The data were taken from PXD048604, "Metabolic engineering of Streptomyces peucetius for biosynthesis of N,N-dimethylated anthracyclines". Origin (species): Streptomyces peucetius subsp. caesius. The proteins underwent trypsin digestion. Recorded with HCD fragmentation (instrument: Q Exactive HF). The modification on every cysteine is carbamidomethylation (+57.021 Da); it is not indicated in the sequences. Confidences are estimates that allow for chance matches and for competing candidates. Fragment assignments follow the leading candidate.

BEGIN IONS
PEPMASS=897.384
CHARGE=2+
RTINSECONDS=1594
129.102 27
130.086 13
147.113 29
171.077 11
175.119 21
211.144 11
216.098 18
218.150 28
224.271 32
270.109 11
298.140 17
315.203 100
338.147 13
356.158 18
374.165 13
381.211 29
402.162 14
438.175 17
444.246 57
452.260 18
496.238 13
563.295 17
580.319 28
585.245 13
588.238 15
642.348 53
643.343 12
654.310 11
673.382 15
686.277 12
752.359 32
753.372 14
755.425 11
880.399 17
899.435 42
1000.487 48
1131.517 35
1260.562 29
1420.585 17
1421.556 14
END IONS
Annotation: {"147.113": "y1 +K", "218.150": "y2 +A", "315.203": "y3 +P", "452.260": "y4 +H", "580.319": "y5 +Q", "752.359": "y7 +GD", "899.435": "y8 +F", "1000.487": "y9 +T", "1131.517": "y10 +M", "1260.562": "y11 +E", "1420.585": "y12 +C", "374.165": "b4", "129.102": "y1-H2O", "130.086": "y1-NH3", "563.295": "y5-NH3", "356.158": "b4-H2O", "216.098": "NT internal", "438.175": "GDQH internal"}
Candidate: ASNTCEMTFGDQHPAK (99%)
Mods: only the fixed ones | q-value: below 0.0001 | Protein: Acyl-CoA dehydrogenase (OGH68_19045, A0ABY6I8U2) | Residues: 262-277 | Organism: Streptomyces peucetius | Observed mass: 1792.753 Da | Order not shown by the fragments: A1-T4, G10-D11